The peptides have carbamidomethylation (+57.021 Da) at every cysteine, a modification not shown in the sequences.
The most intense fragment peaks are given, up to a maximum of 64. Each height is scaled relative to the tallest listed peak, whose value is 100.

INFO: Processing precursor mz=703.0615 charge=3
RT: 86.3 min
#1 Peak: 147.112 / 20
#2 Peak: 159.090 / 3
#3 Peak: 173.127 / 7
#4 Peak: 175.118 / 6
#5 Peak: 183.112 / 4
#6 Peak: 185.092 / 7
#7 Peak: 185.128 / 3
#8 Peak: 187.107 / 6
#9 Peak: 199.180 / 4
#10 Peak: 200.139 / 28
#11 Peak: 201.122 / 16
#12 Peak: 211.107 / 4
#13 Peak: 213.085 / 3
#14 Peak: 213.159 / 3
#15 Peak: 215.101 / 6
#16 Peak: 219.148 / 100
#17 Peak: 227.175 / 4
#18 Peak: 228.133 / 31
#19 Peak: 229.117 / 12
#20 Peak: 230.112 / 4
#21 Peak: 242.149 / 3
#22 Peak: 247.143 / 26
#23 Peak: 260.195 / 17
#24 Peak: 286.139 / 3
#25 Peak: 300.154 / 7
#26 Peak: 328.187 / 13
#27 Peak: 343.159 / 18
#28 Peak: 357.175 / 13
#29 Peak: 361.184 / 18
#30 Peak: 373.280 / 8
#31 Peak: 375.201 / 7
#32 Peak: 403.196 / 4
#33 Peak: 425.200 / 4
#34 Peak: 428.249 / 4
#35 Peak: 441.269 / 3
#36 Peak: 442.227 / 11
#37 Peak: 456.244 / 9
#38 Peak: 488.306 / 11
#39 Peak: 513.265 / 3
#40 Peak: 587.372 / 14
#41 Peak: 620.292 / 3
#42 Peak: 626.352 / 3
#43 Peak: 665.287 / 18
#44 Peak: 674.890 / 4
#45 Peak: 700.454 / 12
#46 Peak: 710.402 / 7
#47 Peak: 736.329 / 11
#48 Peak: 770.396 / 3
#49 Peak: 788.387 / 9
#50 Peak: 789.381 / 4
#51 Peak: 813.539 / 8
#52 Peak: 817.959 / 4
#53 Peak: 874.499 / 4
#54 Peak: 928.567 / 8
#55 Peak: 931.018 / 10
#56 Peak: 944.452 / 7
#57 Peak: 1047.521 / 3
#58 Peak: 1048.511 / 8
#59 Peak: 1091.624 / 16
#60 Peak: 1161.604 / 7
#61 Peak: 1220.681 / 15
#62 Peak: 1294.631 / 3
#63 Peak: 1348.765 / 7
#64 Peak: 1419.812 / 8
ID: FVNLDVAKEYDLLVDLIK [99%]
Mods: none
Molecular formula: C99H159N21O29
Calculated monoisotopic mass: 2106.1613 Da
Precursor error: +0.7 ppm
Explained intensity: 74%
Bond coverage: 14 of 17
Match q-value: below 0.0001
Protein: NAD-dependent epimerase/dehydratase domain-containing protein (PTTT1_LOCUS6303, A0A8J9S0J9)
Residues: 16-33
Measured neutral mass: 2106.163 Da
Residues the ladder does not order: F1-V2, L4-V6
Explained peaks:
ion	m/z
y1	147.112
internal DV-CO	187.107
internal LL-CO	199.180
internal AK	200.139
internal LD-CO	201.122
internal LV	213.159
internal DV	215.101
a2	219.148
internal LL	227.175
internal NL	228.133
internal LD	229.117
b2	247.143
y2	260.195
internal DVA	286.139
internal LDV	328.187
internal NLD	343.159
b3	361.184
y3	373.280
internal VAKE	428.249
internal DLLV	441.269
internal VNLD	442.227
y4	488.306
y5	587.372
y11²⁺	674.890
y6	700.454
y12²⁺	710.402
y7	813.539
y8	928.567
y16²⁺	931.018
y9	1091.624
b10-H2O	1161.604
y10	1220.681
b11	1294.631
y11	1348.765
y12	1419.812

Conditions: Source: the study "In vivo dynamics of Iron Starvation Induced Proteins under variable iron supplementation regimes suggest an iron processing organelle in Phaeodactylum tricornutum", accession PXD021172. The sample was prepared from Phaeodactylum tricornutum. The sample was digested using trypsin. The mass spectrometer used for acquisition was Q Exactive Plus.